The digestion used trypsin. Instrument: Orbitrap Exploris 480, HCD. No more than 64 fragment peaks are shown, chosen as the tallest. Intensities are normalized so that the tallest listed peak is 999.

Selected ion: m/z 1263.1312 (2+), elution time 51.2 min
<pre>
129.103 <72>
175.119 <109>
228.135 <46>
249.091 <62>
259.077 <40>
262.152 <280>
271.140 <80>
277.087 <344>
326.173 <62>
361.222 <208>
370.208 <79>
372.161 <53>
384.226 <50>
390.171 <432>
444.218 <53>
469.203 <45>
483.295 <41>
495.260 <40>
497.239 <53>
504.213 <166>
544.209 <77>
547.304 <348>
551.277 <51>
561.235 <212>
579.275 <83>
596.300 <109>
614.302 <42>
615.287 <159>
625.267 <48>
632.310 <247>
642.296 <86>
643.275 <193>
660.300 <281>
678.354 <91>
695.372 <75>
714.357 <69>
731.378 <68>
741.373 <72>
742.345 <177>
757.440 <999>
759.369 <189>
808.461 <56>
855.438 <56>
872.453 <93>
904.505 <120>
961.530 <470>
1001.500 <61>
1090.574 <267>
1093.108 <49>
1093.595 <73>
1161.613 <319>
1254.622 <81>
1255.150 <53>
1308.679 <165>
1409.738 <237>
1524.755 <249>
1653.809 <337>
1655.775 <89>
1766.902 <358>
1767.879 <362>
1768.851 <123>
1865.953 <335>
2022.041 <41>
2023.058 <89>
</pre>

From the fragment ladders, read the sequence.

A neutral mass of 2524.248 Da follows from the precursor at m/z 1263.1312 with charge 2+.

Starting from water plus a proton (19.018), the y series reads from the C-terminus:
y1 175.119: +156.101 = R
y2 262.152: +87.033 = S
y3 361.222: +99.070 = V
y4 547.304: +186.082 = W
y6 757.440: +210.136 = a gap consistent with L/I + P
y7 904.505: +147.065 = F
y8 961.530: +57.025 = G
y9 1090.574: +129.044 = E
y10 1161.613: +71.039 = A
y11 1308.679: +147.066 = F
y12 1409.738: +101.059 = T
y13 1524.755: +115.017 = D
y14 1653.809: +129.054 = E
y15 1766.902: +113.093 = L/I
y16 1865.953: +99.051 = V
y ion 2022.041: +156.088 = a gap consistent with R, or G + V
Interval from the last y ion to the full peptide (MH+): 503.21 = a gap, left open

b series, reading in from the N-terminus, initial value a proton (1.007):
b2 277.087: +276.080 = a gap consistent with E + M(+15.99)
b3 390.171: +113.084 = L/I
b4 504.213: +114.042 = N
b5 561.235: +57.022 = G
b6 660.300: +99.065 = V
b7 759.369: +99.069 = V
b8 872.453: +113.084 = L/I
b9 1001.500: +129.047 = E

Combined: <gap 276.080>LNGVVLEDTFAEGF<gap 210.136>WVSR. These steps give only the mass of each gap. L stands for leucine or isoleucine, which have the same mass.

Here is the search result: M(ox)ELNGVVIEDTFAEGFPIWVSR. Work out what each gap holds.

The gap of 276.080 is M(ox)E, calculated 276.078.
The gap of 210.136 is PI, calculated 210.137.
Its calculated mass is 2524.231 Da, and the precursor gives 2524.248.

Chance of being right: 99%
Peaks accounted for:
175.119 y1
228.135 int LN
249.091 a2
259.077 b2-H2O
262.152 y2
271.140 int NGV
277.087 b2
326.173 b3-CH4SO
361.222 y3
370.208 int NGVV
372.161 b3-H2O
384.226 int LNGV
390.171 b3
497.239 b5-CH4SO
504.213 b4
544.209 b5-NH3
547.304 y4
561.235 b5
632.310 a6
642.296 b6-H2O
643.275 b6-NH3
660.300 b6
695.372 b7-CH4SO
731.378 a7
741.373 b7-H2O
742.345 b7-NH3
757.440 y6
759.369 b7
808.461 b8-CH4SO
855.438 b8-NH3
872.453 b8
904.505 y7
961.530 y8
1001.500 b9
1090.574 y9
1161.613 y10
1254.622 prec-NH3 2+
1308.679 y11
1409.738 y12
1524.755 y13
1653.809 y14
1766.902 y15
1865.953 y16
2022.041 y18
2023.058 y18 isotope